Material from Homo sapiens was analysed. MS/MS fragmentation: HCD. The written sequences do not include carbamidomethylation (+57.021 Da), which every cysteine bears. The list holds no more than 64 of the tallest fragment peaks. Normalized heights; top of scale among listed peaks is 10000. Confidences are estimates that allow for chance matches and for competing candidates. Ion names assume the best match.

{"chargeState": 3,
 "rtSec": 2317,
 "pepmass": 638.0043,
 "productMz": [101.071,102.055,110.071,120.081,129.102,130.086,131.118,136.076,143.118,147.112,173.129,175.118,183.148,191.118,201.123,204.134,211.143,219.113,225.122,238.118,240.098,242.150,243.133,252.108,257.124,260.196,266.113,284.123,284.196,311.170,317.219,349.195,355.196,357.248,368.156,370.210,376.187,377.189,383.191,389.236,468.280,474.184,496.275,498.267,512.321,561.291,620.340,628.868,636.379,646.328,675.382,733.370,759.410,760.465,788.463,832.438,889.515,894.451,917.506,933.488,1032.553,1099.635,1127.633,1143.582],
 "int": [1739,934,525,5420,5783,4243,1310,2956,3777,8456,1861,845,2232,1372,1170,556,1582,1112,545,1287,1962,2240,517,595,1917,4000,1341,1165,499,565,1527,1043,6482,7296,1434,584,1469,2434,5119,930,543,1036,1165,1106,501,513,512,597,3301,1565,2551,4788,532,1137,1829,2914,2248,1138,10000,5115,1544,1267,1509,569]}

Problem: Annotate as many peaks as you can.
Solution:
147.11: y1
260.20: y2
389.24: y3
733.37: y6
832.44: y7
933.49: y8
1032.55: y9
284.12: b3
383.19: b4
496.28: b5
129.10: y1-H2O
130.09: y1-NH3
1143.58: y10-NH3
266.11: b3-H2O
355.20: a4
468.28: a5
284.20: internal-AVL
370.21: internal-LQQ
474.18: internal-NTEE
498.27: internal-LQQQ
101.07: Imm-Q
102.06: Imm-E

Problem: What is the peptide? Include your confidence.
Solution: (-17.03)-QTAVLQQQVTVNTEELK (99%)

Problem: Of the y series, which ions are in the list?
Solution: y1, y2, y3, y6, y7, y8 and y9.

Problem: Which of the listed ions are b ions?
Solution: b3, b4 and b5.

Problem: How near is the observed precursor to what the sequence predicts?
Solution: Expected m/z 638.0056; deviation -2.0 ppm.